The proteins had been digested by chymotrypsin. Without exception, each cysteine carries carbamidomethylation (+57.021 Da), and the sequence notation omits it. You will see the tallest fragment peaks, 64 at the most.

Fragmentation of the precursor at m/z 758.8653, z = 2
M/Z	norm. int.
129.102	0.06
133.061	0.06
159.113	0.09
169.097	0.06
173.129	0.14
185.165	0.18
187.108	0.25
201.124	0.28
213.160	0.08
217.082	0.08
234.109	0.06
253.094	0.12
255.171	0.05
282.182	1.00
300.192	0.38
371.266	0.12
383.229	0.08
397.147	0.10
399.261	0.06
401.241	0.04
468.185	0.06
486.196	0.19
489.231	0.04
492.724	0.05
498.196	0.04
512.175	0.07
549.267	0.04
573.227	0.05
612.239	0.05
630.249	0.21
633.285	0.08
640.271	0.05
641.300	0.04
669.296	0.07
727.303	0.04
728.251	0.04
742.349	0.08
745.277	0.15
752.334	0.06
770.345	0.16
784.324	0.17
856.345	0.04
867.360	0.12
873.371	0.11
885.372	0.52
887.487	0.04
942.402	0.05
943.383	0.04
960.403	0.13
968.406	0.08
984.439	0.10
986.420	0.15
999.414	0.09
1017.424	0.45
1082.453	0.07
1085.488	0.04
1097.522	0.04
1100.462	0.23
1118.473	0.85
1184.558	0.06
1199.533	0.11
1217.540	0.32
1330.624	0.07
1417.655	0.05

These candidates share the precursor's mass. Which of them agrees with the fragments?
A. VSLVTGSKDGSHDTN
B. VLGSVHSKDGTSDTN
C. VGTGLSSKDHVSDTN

The answer is A, VSLVTGSKDGSHDTN. In terms of matched b and y ions, the counts are 17 for A, 4 for B and 3 for C.

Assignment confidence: near certain
Interpreted peaks: 133.061 [y1]; 159.113 [a2]; 169.097 [b2-H2O]; 173.129 [int. SL-CO]; 185.165 [int. LV-CO]; 187.108 [b2]; 201.124 [int. SL]; 213.160 [int. LV]; 217.082 [y2-NH3]; 234.109 [y2]; 253.094 [int. HD]; 282.182 [b3-H2O]; 300.192 [b3]; 371.266 [a4]; 397.147 [int. DGSH]; 399.261 [b4]; 401.241 [int. SLVT]; 468.185 [y4-H2O]; 486.196 [y4]; 573.227 [y5]; 612.239 [y6-H2O]; 630.249 [y6]; 728.251 [y7-NH3]; 745.277 [y7]; 856.345 [y8-NH3]; 873.371 [y8]; 887.487 [b9]; 942.402 [y9-H2O]; 943.383 [y9-NH3]; 960.403 [y9]; 999.414 [y10-H2O]; 1017.424 [y10]; 1100.462 [y11-H2O]; 1118.473 [y11]; 1199.533 [y12-H2O]; 1217.540 [y12]; 1330.624 [y13]; 1417.655 [y14]